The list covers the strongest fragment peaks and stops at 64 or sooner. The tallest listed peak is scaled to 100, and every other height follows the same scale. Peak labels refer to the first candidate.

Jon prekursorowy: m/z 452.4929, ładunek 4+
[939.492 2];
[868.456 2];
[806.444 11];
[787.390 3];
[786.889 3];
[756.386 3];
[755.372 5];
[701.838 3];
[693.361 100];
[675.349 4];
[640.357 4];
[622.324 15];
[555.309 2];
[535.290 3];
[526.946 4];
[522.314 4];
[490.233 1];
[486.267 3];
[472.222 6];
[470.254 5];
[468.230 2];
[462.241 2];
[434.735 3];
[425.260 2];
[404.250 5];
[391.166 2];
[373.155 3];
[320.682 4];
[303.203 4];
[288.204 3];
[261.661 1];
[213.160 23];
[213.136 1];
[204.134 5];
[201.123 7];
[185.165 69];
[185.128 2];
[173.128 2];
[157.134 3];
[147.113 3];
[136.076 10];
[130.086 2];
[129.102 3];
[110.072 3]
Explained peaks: y1 +K at 147.113; y5 at 640.357; y5^2+ at 320.682; y10^2+ at 555.309; y14^3+ at 526.946; b4 at 486.267; b7 +PN[+0.9840]G at 755.372; b8 +L at 868.456; b8^2+ at 434.735; b9 +A at 939.492; b9^2+ at 470.254; y1-H2O at 129.102; y1-NH3 at 130.086; a2 at 201.123; imm. H at 110.072
Assignment: DIRTPN[+0.9840]GLAIDHRAEK [fairly confident]
Monoisotopic mass: 1805.9384 Da
Error: +2.3 ppm
Bond coverage: 8 of 15
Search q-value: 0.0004
Protein: Prolow-density lipoprotein receptor-related protein 1 (Lrp1, Q91ZX7)
Organism: Mus musculus

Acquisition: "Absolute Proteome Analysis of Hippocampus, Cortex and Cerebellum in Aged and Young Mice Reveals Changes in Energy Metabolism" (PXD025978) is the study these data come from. Taxon: Mus musculus. Recorded for this sample: strain: C57BL/10J; extract: SDS lysate, MED FASP LysC and trypsin digest. The proteins were cleaved with trypsin. Instrument: Q Exactive HF; fragmentation: HCD.